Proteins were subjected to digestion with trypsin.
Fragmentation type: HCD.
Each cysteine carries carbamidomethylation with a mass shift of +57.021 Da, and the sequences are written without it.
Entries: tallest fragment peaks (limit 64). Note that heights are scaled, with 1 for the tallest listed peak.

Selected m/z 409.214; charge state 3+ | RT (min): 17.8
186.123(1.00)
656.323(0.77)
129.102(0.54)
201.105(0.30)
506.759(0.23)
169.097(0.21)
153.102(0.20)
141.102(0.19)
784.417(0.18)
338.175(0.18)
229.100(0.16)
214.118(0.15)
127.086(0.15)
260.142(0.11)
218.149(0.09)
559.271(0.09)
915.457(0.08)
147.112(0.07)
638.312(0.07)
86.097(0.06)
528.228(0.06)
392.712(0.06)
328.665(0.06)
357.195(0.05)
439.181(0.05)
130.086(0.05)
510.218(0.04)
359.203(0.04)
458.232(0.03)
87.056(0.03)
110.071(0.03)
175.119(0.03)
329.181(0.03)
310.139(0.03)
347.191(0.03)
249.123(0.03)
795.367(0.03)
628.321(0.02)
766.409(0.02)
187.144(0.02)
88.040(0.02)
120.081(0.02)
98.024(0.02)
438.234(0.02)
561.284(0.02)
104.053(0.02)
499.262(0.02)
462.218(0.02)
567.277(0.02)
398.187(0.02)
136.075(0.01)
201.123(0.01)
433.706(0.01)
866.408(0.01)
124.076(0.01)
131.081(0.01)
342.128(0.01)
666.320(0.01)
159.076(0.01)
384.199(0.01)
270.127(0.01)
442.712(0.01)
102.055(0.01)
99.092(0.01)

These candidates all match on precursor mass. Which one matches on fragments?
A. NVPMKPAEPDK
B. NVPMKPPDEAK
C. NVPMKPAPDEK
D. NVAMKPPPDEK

Answer: B (NVPMKPPDEAK). The b and y ion matches total 10 for A, 13 for B, 10 for C and 3 for D.

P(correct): 0.99
Identified fragments: 186.123 = a2 | 656.323 = y6 | 129.102 = y1-H2O | 201.105 = PM-CO internal | 506.759 = y9++ | 784.417 = y7 | 338.175 = y9+++ | 229.100 = PM internal | 214.118 = b2 | 260.142 = MK internal | 218.149 = y2 | 559.271 = y5 | 915.457 = y8 | 147.112 = y1 | 638.312 = y6-H2O | 392.712 = y7++ | 328.665 = y6++ | 357.195 = PMK internal | 439.181 = PPDE internal | 130.086 = y1-NH3 | 510.218 = PPDEA internal | 458.232 = y8++ | 87.056 = a1 | 329.181 = y3-H2O | 310.139 = PPD internal | 347.191 = y3 | 766.409 = y7-H2O | 88.040 = imm(D) | 438.234 = KPPD internal | 104.053 = imm(M) | 462.218 = y4 | 201.123 = y2-NH3 | 342.128 = PDE internal | 384.199 = y7-NH3++ | 102.055 = imm(E)